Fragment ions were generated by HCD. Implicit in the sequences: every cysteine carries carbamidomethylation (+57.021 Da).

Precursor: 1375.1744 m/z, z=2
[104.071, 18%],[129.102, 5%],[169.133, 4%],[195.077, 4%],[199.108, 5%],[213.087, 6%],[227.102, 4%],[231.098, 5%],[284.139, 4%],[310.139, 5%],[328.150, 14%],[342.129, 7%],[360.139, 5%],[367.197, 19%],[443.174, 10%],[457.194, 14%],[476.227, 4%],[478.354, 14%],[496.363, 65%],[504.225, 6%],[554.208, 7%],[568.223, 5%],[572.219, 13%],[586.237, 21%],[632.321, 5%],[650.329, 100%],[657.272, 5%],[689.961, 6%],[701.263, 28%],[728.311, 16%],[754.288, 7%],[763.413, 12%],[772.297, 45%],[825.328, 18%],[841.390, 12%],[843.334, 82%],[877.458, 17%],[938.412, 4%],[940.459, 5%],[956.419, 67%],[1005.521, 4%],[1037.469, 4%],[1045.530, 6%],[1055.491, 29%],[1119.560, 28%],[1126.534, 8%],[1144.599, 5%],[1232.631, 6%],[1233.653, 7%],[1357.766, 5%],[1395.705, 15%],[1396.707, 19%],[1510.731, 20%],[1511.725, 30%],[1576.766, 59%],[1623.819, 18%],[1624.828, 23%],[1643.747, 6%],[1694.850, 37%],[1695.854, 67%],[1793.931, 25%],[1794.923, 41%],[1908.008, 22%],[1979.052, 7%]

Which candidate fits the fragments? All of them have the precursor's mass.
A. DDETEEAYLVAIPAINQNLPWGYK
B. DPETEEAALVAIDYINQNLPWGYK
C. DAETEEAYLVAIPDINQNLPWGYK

B; DPETEEAALVAIDYINQNLPWGYK. In terms of matched b and y ions, the counts are 7 for A, 22 for B and 7 for C.

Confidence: 0.99
Annotated peaks:
ion	m/z
y1-H2O	129.102
b2-H2O	195.077
int PE-CO	199.108
b2	213.087
int PE	227.102
int ET	231.098
int PW	284.139
int PET-H2O	310.139
int PET	328.150
b3	342.129
int ETE	360.139
y3	367.197
b4	443.174
int PETE	457.194
int PWGY	504.225
b5-H2O	554.208
b5	572.219
int PETEE	586.237
y5	650.329
int PETEEA	657.272
b6	701.263
b7-H2O	754.288
y6	763.413
b7	772.297
b8-H2O	825.328
b8	843.334
y7	877.458
b9-H2O	938.412
b9	956.419
y8	1005.521
b10-H2O	1037.469
b10	1055.491
y9	1119.560
b11	1126.534
y10	1232.631
y11	1395.705
y11 M+1	1396.707
y12	1510.731
y12 M+1	1511.725
y13	1623.819
y13 M+1	1624.828
y14	1694.850
y14 M+1	1695.854
y15	1793.931
y15 M+1	1794.923